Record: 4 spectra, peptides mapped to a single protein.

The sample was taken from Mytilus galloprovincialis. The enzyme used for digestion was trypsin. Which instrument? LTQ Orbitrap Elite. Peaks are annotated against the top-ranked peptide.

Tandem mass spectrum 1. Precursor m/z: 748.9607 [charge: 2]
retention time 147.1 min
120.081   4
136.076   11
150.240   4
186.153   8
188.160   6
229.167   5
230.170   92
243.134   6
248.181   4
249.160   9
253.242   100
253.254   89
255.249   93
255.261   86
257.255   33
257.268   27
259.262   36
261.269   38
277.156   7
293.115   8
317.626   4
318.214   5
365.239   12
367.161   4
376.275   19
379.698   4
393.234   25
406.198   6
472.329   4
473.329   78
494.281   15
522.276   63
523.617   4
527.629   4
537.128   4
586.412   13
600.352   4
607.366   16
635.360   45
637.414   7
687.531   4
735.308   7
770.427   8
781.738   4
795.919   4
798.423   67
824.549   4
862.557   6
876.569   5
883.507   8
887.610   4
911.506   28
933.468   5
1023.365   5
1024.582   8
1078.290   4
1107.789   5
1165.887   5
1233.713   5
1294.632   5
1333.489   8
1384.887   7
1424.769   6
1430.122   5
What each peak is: 136.076 [Y immonium]; 230.170 [cleaved tag]; 365.239 [a1]; 376.275 [y1]; 393.234 [b1]; 406.198 [internal EIY]; 473.329 [y2]; 494.281 [a2]; 522.276 [b2]; 586.412 [y3]; 607.366 [a3]; 635.360 [b3]; 770.427 [a4]; 798.423 [b4]; 862.557 [y5]; 883.507 [a5]; 911.506 [b5]; 1024.582 [b6]
Candidate sequences:
  [TMT6plex]-YEIYLLPK[TMT6plex]	0.99

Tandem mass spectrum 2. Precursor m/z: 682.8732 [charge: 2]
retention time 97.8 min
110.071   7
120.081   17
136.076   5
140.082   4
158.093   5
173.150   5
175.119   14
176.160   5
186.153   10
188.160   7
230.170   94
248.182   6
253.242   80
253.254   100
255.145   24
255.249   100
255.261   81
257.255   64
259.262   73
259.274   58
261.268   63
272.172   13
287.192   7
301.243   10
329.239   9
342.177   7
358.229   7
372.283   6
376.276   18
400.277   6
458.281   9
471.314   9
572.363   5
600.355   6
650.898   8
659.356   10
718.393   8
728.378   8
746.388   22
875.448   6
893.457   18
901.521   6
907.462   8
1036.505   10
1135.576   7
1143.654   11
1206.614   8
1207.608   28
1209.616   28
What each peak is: 120.081 [F immonium]; 158.093 [y1-NH3]; 175.119 [y1]; 230.170 [cleaved tag]; 255.145 [y2-NH3]; 272.172 [y2]; 301.243 [a1]; 329.239 [b1]; 342.177 [y3-NH3]; 458.281 [b2]; 659.356 [b4]; 718.393 [a5]; 728.378 [b5-H2O]; 746.388 [b5]; 875.448 [b6-H2O]; 893.457 [b6]; 907.462 [y8]; 1036.505 [y9]
Candidate sequences:
  [TMT6plex]-VESNSFLSPR	0.99

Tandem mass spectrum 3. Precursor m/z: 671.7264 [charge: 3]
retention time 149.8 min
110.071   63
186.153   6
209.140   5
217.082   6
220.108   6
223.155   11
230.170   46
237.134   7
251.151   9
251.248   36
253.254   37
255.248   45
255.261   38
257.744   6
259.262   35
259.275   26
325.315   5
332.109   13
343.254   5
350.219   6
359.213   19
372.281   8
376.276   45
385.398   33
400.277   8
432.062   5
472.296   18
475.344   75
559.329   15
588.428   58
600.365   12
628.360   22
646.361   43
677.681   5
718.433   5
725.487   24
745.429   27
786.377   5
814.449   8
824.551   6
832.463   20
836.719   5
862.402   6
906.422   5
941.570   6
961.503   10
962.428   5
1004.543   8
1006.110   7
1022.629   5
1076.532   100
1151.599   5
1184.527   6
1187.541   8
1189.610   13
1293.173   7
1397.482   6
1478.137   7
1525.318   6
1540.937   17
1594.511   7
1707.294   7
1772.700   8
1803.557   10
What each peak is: 110.071 [H immonium]; 209.140 [internal VH-CO]; 217.082 [internal SE]; 223.155 [internal HL-CO]; 230.170 [cleaved tag]; 237.134 [internal VH]; 251.151 [internal HL]; 332.109 [internal SED]; 350.219 [internal IVH]; 359.213 [b1]; 376.276 [y1]; 472.296 [b2]; 475.344 [y2]; 559.329 [b3]; 588.428 [y3]; 646.361 [b4]; 725.487 [y4]; 745.429 [b5]; 814.449 [b6-H2O]; 824.551 [y5]; 832.463 [b6]; 961.503 [b7]; 1076.532 [b8]; 1189.610 [b9]
Candidate sequences:
  [TMT6plex]-ELSSVSEDIVHLVK[TMT6plex]	0.99

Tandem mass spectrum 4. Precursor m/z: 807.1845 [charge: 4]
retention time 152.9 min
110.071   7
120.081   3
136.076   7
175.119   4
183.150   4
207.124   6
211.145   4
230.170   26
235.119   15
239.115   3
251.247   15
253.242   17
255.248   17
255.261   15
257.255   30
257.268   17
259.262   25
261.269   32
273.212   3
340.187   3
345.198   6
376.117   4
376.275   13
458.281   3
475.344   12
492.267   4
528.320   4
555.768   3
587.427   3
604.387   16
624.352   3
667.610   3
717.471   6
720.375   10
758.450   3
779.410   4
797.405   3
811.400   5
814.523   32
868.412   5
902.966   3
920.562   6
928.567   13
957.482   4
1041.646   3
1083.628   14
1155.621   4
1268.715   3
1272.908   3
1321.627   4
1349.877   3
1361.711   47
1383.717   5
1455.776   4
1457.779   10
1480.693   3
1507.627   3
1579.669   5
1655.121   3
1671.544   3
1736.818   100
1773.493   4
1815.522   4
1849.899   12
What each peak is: 110.071 [H immonium]; 120.081 [F immonium]; 136.076 [Y immonium]; 183.150 [internal LP-CO]; 207.124 [internal PH-CO]; 211.145 [internal LP]; 230.170 [cleaved tag]; 235.119 [internal PH]; 239.115 [internal HT]; 340.187 [internal PLE]; 376.117 [internal DME]; 376.275 [y1]; 475.344 [y2]; 587.427 [b1]; 604.387 [y3]; 717.471 [y4]; 811.400 [b9^2]; 814.523 [y5]; 920.562 [b4]; 928.567 [y6]; 1041.646 [y7]; 1083.628 [b5]; 1361.711 [b7]; 1736.818 [b10]; 1849.899 [b11]
Candidate sequences:
  [TMT6plex]-K[TMT6plex]GEFYYDMEDLPHTINPLEVK[TMT6plex]	0.99

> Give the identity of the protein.
Phosphatidylinositol glycan, class S (MGAL_10B050089, A0A8B6DEL7).

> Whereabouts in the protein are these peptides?
YEIYLLPK (138-145), ELSSVSEDIVHLVK (166-179), KGEFYYDMEDLPHTINPLEVK (287-307), VESNSFLSPR (342-351).

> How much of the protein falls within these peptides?
Sequence coverage is 10% (53 of 548 residues).